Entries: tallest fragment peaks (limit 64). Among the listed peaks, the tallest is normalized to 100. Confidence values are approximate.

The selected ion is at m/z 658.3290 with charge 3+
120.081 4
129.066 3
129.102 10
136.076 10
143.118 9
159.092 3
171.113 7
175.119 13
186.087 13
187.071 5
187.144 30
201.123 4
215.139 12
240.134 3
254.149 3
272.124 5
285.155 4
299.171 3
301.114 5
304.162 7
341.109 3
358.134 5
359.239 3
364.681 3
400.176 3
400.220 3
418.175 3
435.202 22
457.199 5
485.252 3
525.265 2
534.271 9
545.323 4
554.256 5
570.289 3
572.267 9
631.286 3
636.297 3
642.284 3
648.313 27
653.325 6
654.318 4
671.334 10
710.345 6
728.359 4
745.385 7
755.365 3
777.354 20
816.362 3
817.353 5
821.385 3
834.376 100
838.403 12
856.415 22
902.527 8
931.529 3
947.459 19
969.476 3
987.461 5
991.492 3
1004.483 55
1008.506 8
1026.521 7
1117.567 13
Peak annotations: 143.118 internal LG-CO, 171.113 internal LG, 175.119 y1, 186.087 internal GQ, 187.071 internal GE, 187.144 a2, 215.139 b2, 254.149 b3-H2O, 272.124 internal GDV, 285.155 internal VGQ, 299.171 internal LGQ, 301.114 internal QGD, 304.162 y2, 358.134 internal GQGD, 400.220 b4, 418.175 y3-NH3, 435.202 y3, 534.271 y4, 554.256 b6-H2O, 572.267 b6, 631.286 y5-NH3, 648.313 y5, 653.325 b7-H2O, 671.334 b7, 710.345 b8-H2O, 728.359 b8, 777.354 y6, 816.362 y7-H2O, 817.353 y7-NH3, 834.376 y7, 838.403 b9-H2O, 856.415 b9, 947.459 y8, 987.461 y9-NH3, 1004.483 y9, 1008.506 b11-H2O, 1026.521 b11, 1117.567 y10
Proposed sequence: TLGQGDVGQLGLGENVMER - very high
Explained intensity: 82%
Bonds covered: 15 of 18
From protein: Regulator of chromosome condensation (RCC1, P18754)
Order not fixed by the main ion series: T1-L2, G3-Q4, G5-D6

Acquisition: Taxonomy: Homo sapiens. Fragmented by HCD.